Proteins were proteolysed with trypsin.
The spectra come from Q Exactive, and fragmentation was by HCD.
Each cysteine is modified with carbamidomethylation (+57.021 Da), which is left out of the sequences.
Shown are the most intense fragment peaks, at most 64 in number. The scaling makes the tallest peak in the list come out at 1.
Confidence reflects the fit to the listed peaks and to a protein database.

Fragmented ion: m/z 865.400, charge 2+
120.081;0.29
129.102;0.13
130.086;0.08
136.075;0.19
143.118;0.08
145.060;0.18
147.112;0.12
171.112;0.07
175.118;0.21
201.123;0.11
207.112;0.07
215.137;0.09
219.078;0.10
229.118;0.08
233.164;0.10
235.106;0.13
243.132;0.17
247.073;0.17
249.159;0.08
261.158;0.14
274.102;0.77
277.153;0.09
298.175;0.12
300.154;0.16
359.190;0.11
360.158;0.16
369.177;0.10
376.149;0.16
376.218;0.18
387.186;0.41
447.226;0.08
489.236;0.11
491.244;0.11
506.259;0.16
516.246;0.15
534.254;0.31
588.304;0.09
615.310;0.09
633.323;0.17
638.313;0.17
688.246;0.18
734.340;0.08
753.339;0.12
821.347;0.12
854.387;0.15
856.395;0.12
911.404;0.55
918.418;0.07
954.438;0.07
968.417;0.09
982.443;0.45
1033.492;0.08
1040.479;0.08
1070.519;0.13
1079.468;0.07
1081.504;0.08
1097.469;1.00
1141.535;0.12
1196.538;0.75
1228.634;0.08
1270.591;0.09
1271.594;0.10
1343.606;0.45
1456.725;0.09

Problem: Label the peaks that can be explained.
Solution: 147.112 (y1) | 376.218 (y3) | 491.244 (y4) | 638.313 (y5) | 753.339 (y6) | 854.387 (y7) | 911.404 (y8) | 982.443 (y9) | 1097.469 (y10) | 1196.538 (y11) | 1343.606 (y12) | 145.060 (b2) | 274.102 (b3) | 387.186 (b4) | 534.254 (b5) | 633.323 (b6) | 129.102 (y1-H2O) | 130.086 (y1-NH3) | 359.190 (y3-NH3) | 1079.468 (y10-H2O) | 369.177 (b4-H2O) | 516.246 (b5-H2O) | 615.310 (b6-H2O) | 506.259 (a5) | 856.395 (prec-H2O++) | 215.137 (int EL-CO) | 233.164 (int LF-CO) | 243.132 (int EL) | 261.158 (int LF) | 300.154 (int GEL) | 120.081 (immonium F)

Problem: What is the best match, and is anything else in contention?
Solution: SGELFVDAGTDFDTQK, 99%

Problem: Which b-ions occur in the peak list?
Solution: b2, b3, b4, b5 and b6.

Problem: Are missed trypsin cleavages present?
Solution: No, none.